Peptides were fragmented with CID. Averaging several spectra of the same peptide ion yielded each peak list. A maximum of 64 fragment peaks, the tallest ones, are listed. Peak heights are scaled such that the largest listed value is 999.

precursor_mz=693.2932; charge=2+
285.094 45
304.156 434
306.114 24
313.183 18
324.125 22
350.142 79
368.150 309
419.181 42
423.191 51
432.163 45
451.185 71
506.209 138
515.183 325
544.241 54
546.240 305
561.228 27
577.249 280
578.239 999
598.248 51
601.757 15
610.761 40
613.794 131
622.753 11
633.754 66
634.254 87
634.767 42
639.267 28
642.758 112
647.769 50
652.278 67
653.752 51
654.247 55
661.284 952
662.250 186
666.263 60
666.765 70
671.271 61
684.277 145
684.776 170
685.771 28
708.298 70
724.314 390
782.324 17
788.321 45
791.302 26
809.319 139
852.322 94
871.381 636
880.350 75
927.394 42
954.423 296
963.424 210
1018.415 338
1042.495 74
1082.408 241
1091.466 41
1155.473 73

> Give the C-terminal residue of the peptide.
R (arginine).

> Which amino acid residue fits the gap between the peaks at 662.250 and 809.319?
The gap is 147.069, which matches phenylalanine (F), residue mass 147.068.

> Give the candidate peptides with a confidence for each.
* TEHM(ox)FFASDER, 99%

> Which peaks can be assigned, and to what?
285.094: internal HM(ox), 304.156: y2, 350.142: b3-H2O, 368.150: b3, 419.181: y3, 432.163: internal HM(ox)F, 451.185: b4-CH4SO, 506.209: y4, 515.183: b4, 546.240: y9-CH4SO²⁺, 577.249: y5, 578.239: y9²⁺, 598.248: b5-CH4SO, 610.761: y10-CH4SO²⁺, 633.754: y10-H2O²⁺, 634.254: a5, 642.758: y10²⁺, 661.284: precursor-CH4SO²⁺, 662.250: b5, 684.277: precursor-H2O²⁺, 684.776: precursor-H2O²⁺ 13C, 724.314: y6, 791.302: b6-H2O, 809.319: b6, 871.381: y7, 880.350: b7, 954.423: y8-CH4SO, 1018.415: y8, 1082.408: b9, 1091.466: y9-CH4SO, 1155.473: y9

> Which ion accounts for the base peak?
m/z 578.239 is assigned as y9²⁺, that is, the last 9 residues (HMFFASDER), charge 2+.

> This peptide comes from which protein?
Pyruvate, phosphate dikinase 1, chloroplastic (PPDK1, P11155), residues 636 to 646; the same sequence is also encoded elsewhere (other genes: 1).